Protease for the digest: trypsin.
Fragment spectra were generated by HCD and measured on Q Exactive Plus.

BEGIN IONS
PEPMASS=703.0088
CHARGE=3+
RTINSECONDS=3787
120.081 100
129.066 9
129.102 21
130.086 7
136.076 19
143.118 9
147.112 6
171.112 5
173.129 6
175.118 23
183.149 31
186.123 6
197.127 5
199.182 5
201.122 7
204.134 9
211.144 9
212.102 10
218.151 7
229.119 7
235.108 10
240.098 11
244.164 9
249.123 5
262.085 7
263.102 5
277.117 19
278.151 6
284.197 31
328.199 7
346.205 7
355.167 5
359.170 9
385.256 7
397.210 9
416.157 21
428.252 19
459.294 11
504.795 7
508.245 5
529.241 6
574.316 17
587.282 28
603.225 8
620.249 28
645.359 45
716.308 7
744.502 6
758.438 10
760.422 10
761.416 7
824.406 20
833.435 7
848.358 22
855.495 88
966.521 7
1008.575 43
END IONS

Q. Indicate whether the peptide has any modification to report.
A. Yes. On the peptide: oxidation on M1.

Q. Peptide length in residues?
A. It contains 18 residues.

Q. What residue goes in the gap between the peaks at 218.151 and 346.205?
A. The gap is 128.054, which matches glutamine (Q), residue mass 128.059.

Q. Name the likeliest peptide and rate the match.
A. M[+15.9949]NPNFLDFEQPIADLQAK
Reliability: very strong

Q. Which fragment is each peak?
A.
imm. F	120.081
y1-18	129.102
y1-17	130.086
y1	147.112
internal PI-28	183.149
y2-17	201.122
internal PI	211.144
internal NP	212.102
y2	218.151
internal LD	229.119
internal DF-28	235.108
internal FE-28	249.123
b2	262.085
internal DF	263.102
internal FE	277.117
y3-18	328.199
y3	346.205
internal PNF	359.170
internal PIAD	397.210
y8^2+	428.252
y4	459.294
y5	574.316
internal PNFLD	587.282
b5-17	603.225
b5	620.249
y6	645.359
b6-17	716.308
y7	758.438
b7	848.358
y8	855.495
y9-17	966.521

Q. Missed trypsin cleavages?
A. Zero missed sites.

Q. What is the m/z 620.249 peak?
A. At m/z 620.249: b5, corresponding to the first 5 residues (MNPNF), charge 1+.